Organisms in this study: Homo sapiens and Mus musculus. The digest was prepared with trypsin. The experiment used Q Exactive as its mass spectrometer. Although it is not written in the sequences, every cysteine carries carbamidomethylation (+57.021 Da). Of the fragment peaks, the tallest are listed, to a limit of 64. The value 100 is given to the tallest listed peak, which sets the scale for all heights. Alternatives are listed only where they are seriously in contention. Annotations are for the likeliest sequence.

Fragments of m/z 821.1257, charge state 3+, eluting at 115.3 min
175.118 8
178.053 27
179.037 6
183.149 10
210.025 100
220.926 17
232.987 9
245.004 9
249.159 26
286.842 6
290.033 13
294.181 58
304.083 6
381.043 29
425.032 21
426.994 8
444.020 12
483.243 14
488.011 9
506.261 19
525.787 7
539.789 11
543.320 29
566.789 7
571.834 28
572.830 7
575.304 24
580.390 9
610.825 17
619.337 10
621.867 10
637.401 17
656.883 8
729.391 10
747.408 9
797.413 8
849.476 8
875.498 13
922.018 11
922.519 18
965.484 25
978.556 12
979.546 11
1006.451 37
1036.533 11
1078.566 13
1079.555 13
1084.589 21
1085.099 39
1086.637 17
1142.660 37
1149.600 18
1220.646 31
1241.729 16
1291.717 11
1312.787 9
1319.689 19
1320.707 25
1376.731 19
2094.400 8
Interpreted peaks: 294.181 = y2, 1085.099 = b20++ isotope, 1142.660 = y10, 1220.646 = b11, 543.320 = y9++, 571.834 = y10++, 249.159 = a2, 965.484 = b8, 575.304 = b10++, 1084.589 = b20++, 506.261 = y4, 1376.731 = b13, 1319.689 = b12, 922.519 = b17++ isotope, 1149.600 = b10, 610.825 = b11++, 1241.729 = y11, 483.243 = b8++, 875.498 = y7, 1078.566 = b9, 978.556 = b18++, 539.789 = b9++, 1291.717 = a12, 922.018 = b17++, 619.337 = y5, 729.391 = y6-H2O, 747.408 = y6, 1312.787 = y12, 656.883 = y12++, 849.476 = b16-NH3++, 566.789 = b10-NH3++
Best hit: YIYNRSPAIAAVGPIKQLPDFK (very high, 99%)
PTMs: none | Molecular formula: C116H181N29O30 | Mass error: +1.0 ppm | Backbone bonds with an ion: 11 of 21 | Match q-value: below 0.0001